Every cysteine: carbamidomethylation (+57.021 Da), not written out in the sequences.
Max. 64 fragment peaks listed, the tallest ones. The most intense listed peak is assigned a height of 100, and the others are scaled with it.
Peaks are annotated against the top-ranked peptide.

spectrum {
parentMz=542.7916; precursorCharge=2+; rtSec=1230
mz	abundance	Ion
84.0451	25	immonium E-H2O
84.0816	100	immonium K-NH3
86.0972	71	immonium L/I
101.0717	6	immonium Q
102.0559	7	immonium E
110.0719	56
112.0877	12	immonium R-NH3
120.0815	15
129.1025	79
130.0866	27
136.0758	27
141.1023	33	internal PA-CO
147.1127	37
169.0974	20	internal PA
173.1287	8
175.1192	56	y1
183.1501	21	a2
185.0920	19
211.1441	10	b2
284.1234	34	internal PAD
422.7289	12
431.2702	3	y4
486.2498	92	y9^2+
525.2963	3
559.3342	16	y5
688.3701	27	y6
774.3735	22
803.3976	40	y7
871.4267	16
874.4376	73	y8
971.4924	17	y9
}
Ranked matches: {"LPADEQAGKR": "near certain"}
Chemical formula: C45H77N15O16; Monoisotopic mass: 1083.5673 Da; Order not fixed by the main ion series: A7-K9

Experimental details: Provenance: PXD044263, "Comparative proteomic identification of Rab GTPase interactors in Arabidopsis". Sample organism: Arabidopsis thaliana. Sample conditions: strain: Col-0; material: roots; treatment: naphthyl acetic acid; dose: 5 µM; time: 3 days after treatment (17 days growth); medium: 0.3x Murashige and Skoog, 1% sucrose, liquid; extract: anti-GFP co-immunoprecipitation of crosslinked microsomes. The peptides come from proteins digested with trypsin. For these measurements the instrument was Q Exactive.